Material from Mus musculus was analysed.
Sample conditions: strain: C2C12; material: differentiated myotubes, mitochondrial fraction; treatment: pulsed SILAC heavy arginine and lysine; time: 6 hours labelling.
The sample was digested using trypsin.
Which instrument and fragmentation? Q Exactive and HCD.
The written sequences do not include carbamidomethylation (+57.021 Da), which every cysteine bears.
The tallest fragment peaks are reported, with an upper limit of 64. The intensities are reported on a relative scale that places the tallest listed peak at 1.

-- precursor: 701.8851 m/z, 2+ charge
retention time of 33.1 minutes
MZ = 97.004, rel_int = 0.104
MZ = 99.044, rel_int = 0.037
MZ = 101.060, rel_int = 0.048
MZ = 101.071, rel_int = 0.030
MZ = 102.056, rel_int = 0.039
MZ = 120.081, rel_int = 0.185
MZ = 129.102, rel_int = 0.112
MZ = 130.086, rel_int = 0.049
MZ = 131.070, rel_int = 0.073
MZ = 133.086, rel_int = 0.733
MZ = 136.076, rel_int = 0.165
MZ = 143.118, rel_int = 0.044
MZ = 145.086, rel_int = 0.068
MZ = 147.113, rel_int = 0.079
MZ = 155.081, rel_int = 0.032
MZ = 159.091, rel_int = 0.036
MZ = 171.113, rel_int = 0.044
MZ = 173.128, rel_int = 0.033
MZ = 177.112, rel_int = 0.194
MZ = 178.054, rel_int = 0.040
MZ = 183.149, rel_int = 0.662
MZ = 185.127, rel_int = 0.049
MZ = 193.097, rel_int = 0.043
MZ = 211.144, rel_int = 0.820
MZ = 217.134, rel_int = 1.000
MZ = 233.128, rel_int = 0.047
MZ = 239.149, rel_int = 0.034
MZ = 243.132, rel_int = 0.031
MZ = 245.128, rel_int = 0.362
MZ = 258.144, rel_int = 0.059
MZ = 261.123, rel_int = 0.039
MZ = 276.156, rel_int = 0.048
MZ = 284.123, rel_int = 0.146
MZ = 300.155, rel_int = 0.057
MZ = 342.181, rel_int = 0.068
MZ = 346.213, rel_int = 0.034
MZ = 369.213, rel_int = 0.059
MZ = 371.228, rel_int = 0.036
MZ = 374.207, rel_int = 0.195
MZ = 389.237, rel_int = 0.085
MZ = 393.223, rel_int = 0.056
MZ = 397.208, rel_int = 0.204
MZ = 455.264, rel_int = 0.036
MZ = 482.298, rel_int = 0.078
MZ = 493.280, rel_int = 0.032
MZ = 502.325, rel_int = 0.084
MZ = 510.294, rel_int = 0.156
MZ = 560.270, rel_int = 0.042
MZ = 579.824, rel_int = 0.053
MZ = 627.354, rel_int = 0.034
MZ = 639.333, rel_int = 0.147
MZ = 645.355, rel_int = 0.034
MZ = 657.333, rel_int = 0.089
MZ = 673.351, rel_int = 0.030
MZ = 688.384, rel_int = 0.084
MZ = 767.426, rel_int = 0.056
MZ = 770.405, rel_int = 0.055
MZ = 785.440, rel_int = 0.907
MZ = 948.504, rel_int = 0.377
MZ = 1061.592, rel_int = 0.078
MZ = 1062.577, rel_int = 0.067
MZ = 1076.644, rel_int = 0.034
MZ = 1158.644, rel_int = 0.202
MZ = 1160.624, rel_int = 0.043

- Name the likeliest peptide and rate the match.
  1. PFPLYPGELLEK, probability 99%

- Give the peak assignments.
  - 102.06: immonium E
- 120.08: immonium F
- 129.10: y1-H2O
- 130.09: y1-NH3
- 136.08: immonium Y
- 147.11: y1
- 155.08: int. PG
- 183.15: int. PL-CO
- 211.14: int. PL
- 217.13: a2
- 233.13: int. YP-CO
- 243.13: int. EL
- 245.13: b2
- 258.14: y2-H2O
- 261.12: int. YP
- 276.16: y2
- 284.12: int. PGE
- 300.16: int. GEL
- 342.18: b3
- 371.23: y3-H2O
- 374.21: int. PLY
- 389.24: y3
- 393.22: y7 2+
- 397.21: int. PGEL
- 455.26: b4
- 502.33: y4
- 510.29: int. PGELL
- 579.82: y10 2+
- 639.33: int. PGELLE
- 688.38: y6
- 767.43: y7-H2O
- 785.44: y7
- 948.50: y8
- 1061.59: y9
- 1158.64: y10

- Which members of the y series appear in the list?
  y1, y2, y3, y4, y6, y7, y8, y9 and y10.

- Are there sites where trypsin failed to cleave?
  No, none.